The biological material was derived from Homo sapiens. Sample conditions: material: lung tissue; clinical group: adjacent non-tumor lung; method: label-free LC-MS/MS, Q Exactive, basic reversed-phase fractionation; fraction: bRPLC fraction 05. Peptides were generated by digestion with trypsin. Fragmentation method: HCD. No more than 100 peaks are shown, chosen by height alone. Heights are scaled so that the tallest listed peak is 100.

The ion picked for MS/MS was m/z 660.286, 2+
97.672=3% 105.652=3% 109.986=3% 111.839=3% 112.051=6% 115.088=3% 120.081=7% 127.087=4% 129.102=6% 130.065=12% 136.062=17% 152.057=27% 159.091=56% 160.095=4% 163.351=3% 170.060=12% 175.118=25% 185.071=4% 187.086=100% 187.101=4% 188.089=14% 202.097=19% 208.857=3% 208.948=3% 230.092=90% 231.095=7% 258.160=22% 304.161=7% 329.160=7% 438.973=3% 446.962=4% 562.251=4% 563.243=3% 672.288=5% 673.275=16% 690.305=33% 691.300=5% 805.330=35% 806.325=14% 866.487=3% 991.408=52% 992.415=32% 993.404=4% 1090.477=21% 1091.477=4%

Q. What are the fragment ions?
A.
| m/z | ion |
|---|---|
| 175.12 | y1 +R |
| 304.16 | y2 +E |
| 562.25 | y4 +EE |
| 690.31 | y5 +Q |
| 805.33 | y6 +D |
| 991.41 | y7 +W |
| 1090.48 | y8 +V |
| 230.09 | b1 +(carb)-W |
| 329.16 | b2 +V |
| 672.29 | y5-H2O |
| 673.28 | y5-NH3 |
| 202.10 | a1 |
| 159.09 | imm. W |
| 160.10 | imm. W iso1 |
| 231.10 | b1 iso1 |
| 992.42 | y7 iso1 |
| 1091.48 | y8 iso1 |

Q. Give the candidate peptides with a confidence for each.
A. (carb)-WVWDQEEER [near certain]